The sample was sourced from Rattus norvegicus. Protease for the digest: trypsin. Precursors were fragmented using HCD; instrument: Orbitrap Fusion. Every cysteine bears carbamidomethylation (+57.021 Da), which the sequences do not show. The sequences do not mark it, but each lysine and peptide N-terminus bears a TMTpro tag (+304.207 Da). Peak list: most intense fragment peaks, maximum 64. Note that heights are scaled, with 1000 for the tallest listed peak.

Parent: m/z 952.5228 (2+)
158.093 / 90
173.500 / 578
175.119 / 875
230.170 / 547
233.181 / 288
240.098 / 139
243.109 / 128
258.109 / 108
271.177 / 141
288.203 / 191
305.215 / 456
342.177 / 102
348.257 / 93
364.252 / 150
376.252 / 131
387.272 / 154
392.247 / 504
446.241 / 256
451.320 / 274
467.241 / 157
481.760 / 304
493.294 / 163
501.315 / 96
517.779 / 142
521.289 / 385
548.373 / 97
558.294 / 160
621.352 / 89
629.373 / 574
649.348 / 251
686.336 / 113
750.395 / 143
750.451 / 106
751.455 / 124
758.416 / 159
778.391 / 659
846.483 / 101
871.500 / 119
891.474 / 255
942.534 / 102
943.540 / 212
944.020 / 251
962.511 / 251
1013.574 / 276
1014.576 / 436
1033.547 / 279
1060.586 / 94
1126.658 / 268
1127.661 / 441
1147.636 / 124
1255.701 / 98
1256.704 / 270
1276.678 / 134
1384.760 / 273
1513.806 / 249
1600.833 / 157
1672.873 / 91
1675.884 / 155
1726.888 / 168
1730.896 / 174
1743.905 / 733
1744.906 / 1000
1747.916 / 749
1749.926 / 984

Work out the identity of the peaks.
175.119 is y_1 +R, 288.203 is y_2 +I, 387.272 is y_3 +V, 501.315 is y_4 +N, 629.373 is y_5 +Q, 758.416 is y_6 +E, 871.500 is y_7 +L, 942.534 is y_8 +A, 1013.574 is y_9 +A, 1126.658 is y_10 +I, 1255.701 is y_11 +E, 392.247 is b_1 +S, 521.289 is b_2 +E, 649.348 is b_3 +Q, 778.391 is b_4 +E, 891.474 is b_5 +I, 962.511 is b_6 +A, 1033.547 is b_7 +A, 158.093 is y_1-NH3, 271.177 is y_2-NH3, 364.252 is a_1, 493.294 is a_2, 621.352 is a_3, 750.395 is a_4, 342.177 is QNV internal, 305.215 is tag ion

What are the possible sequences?
SEQEIAALEQNVIR
Assignment confidence: 0.99
Competing matches: -